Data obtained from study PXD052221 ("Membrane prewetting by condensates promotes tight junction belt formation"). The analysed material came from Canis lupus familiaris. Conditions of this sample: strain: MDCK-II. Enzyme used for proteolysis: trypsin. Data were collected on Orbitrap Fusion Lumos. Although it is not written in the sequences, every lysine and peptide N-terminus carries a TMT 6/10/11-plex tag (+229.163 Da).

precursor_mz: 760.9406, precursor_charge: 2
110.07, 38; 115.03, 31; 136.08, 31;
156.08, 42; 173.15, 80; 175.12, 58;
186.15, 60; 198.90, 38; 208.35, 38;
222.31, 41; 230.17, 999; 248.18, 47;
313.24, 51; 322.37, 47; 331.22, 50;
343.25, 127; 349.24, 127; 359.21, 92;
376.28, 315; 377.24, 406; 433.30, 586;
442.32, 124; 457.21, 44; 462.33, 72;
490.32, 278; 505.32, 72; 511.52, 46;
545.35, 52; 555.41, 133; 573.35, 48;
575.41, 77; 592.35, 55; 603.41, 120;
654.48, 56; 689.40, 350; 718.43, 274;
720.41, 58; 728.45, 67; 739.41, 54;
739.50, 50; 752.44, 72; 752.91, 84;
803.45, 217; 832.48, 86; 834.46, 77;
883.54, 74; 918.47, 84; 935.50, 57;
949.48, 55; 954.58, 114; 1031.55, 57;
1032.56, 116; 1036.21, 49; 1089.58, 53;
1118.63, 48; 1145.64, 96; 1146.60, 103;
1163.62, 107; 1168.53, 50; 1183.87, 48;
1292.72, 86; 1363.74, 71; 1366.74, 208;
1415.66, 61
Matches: {"FLIDNPSEK": "very high"}
Modified residues: only the fixed ones; Theoretical neutral mass: 1519.8652 Da; Share of listed intensity explained: 48%; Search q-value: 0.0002; Source protein: Cleavage and polyadenylation specificity factor subunit 2 (CPSF2, A0A8C0LT83); Organism: Canis lupus
Peak annotations: {"376.28": "y1", "505.32": "y2", "592.35": "y3", "689.40": "y4", "803.45": "y5", "918.47": "y6", "1031.55": "y7", "377.24": "b1", "490.32": "b2", "603.41": "b3", "718.43": "b4", "832.48": "b5", "349.24": "a1", "462.33": "a2", "575.41": "a3", "230.17": "tag ion"}